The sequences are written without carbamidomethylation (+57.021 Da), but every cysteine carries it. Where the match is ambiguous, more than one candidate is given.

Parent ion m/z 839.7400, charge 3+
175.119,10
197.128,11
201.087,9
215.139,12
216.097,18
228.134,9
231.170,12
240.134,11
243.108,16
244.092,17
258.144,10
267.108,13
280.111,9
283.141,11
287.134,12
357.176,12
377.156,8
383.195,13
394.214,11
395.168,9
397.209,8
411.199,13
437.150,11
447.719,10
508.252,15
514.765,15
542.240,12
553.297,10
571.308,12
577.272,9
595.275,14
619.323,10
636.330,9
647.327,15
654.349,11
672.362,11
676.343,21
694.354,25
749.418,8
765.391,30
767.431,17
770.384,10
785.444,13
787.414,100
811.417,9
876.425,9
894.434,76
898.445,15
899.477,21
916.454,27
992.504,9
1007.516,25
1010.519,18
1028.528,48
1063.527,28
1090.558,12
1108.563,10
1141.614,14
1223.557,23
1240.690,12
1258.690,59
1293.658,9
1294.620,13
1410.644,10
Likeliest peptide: HEQLSVAEITNACFEPANQMVK isolated at M+1
Reliability: 90%
Runners-up: none
Chemical formula: C107H170N30O36S2
Theoretical neutral mass: 2515.1835 Da
Bond coverage: 13 of 21
Stretches of unproven order: H1-E2, S5-V6, N11-A12, P16-A17, N18-K22
Assigned peaks: y5 (619.323) | y7 (787.414) | y7(2+) (394.214) | y8 (916.454) | y9 (1063.527) | y10 (1223.557) | b2 (267.108) | b3 (395.168) | b4 (508.252) | b6 (694.354) | b7 (765.391) | b7(2+) (383.195) | b8 (894.434) | b8(2+) (447.719) | b9 (1007.516) | b10 (1108.563) | b12 (1293.658) | b12(2+) (647.327) | y7-NH3 (770.384) | y8-H2O (898.445) | b3-H2O (377.156) | b5-H2O (577.272) | b6-H2O (676.343) | b10-H2O (1090.558) | int(IT-H2O) (197.128) | int(AE) (201.087) | int(IT) (215.139) | int(TN) (216.097) | int(SVA-H2O) (240.134) | int(NQ) (243.108) | int(SVA) (258.144) | int(PAN) (283.141) | int(TNA) (287.134) | int(PANQ) (411.199) | int(CFE) (437.150) | int(PANQM) (542.240)

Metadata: This one is from Homo sapiens. Conditions of this sample: material: colon mucosa biopsy (sigmoid); clinical group: ulcerative colitis (non-inflamed tissue); method: nanoLC C18, Q Exactive Plus, positive DDA, label-free. These are HCD spectra.